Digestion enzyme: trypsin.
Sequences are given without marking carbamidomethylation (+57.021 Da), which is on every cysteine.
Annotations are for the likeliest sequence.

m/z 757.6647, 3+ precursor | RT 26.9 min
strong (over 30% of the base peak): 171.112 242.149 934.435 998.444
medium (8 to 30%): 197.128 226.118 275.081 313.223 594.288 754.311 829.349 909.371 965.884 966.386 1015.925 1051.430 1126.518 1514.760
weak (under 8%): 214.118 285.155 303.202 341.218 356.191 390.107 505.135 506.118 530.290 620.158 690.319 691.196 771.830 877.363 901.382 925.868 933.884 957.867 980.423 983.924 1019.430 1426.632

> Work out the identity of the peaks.
m/z 303.202: y3
m/z 594.288: y6
m/z 754.311: y7
m/z 901.382: y8
m/z 998.444: y9
m/z 1126.518: y10
m/z 1426.632: y13
m/z 965.884: y17++
m/z 171.112: b2
m/z 242.149: b3
m/z 341.218: b4
m/z 530.290: y6-CH4SO
m/z 690.319: y7-CH4SO
m/z 934.435: y9-CH4SO
m/z 980.423: y9-H2O
m/z 933.884: y17-CH4SO++
m/z 313.223: a4
m/z 214.118: internal-VN
m/z 275.081: internal-NC
m/z 285.155: internal-AVN
m/z 356.191: internal-AAVN
m/z 390.107: internal-NCD
m/z 505.135: internal-NCDD
m/z 506.118: internal-CDDD

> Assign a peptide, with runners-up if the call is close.
VAAVNCDDDANKPFCGSM[Oxidation]GVK (confidence 99%)

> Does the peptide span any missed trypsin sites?
Missed sites: 0.